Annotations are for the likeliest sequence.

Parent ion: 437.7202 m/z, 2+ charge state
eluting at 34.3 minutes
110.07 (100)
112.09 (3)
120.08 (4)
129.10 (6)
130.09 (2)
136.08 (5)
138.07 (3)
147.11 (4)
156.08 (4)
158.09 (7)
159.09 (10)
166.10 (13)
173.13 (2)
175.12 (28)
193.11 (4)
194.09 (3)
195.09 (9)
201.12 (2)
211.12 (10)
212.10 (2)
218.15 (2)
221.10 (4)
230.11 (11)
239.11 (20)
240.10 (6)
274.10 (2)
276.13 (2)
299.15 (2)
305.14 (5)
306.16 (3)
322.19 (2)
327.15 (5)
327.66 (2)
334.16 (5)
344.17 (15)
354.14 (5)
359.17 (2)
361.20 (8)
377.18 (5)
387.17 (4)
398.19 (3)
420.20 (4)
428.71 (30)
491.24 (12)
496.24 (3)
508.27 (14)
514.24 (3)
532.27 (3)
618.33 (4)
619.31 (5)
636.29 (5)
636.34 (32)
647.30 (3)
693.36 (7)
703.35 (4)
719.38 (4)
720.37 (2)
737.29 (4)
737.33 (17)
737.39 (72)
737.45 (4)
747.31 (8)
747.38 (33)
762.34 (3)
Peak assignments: 175.12 y1 +R | 361.20 y2 +W | 508.27 y3 +F | 239.11 b2 +HT | 514.24 b4 +QF | 158.09 y1-NH3 | 344.17 y2-NH3 | 491.24 y3-NH3 | 221.10 b2-H2O | 211.12 a2 | 428.71 precursor-H2O²⁺ | 212.10 internal-TQ-H2O | 230.11 internal-TQ | 276.13 internal-QF | 306.16 internal-FW-CO | 334.16 internal-FW | 359.17 internal-TQF-H2O | 377.18 internal-TQF | 110.07 imm(H) | 112.09 imm(R-NH3) | 120.08 imm(F) | 159.09 imm(W)
Top candidate: HTQFWR (confidence 85%)
Cleavages seen: 4 of 5
Source protein: ADP/ATP translocase 3 (SLC25A6, P12236)
Position in protein: 106-111
Protein's organism: Homo sapiens
Order taken from the database: H1-T2

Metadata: Source organism: Homo sapiens. Sample conditions: clinical group: histologically normal; time: adult; material: adrenal gland; extract: SDS-PAGE gel protein fractionation; method: gel fractionation, LTQ Orbitrap Elite; fraction: 18. Protein digestion was performed with trypsin. Fragmentation used: HCD.